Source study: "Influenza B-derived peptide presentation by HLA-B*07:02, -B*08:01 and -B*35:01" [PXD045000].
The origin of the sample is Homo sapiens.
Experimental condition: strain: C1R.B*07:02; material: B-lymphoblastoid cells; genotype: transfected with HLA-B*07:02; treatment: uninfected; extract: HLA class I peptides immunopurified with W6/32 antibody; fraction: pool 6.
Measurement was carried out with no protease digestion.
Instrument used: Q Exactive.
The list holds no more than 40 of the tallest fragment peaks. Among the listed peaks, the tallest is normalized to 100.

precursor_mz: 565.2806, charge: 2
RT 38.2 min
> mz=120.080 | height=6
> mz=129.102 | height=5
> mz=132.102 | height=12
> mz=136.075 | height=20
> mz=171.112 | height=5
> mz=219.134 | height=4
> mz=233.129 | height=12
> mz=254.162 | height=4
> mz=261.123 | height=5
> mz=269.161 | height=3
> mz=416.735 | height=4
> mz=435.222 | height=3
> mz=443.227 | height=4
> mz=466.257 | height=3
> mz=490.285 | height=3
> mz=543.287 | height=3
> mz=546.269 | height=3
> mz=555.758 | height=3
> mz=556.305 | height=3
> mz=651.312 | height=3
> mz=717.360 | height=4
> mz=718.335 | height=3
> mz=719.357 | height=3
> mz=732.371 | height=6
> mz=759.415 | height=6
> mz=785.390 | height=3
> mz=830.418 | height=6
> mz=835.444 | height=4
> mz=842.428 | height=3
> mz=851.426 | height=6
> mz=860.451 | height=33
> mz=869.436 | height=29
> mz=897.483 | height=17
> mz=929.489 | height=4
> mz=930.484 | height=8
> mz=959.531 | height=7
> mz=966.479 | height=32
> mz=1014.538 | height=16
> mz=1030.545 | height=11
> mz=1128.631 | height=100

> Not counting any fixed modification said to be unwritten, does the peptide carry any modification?
No.

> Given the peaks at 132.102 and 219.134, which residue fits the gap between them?
A residue mass of 87.032, that of serine (S), matches the observed gap of 87.032.

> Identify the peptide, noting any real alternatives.
YPPELSHSSL
Match confidence: confident, 99%
Next best: nothing close

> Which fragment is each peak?
- y9, 966.479
- y8, 869.436
- Imm-Y, 136.075
- a2, 233.129
- y1, 132.102
- y8-H2O, 851.426
- b2, 261.123
- y4, 443.227
- y2, 219.134
- y8(2+), 435.222
- int PELSHS, 651.312

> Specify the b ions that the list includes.
b2.

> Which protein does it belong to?
Genetic suppressor element 1 (GSE1, Q14687), residues 306 to 315.

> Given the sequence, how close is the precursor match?
Calculated m/z: 565.2798; error: +1.3 ppm.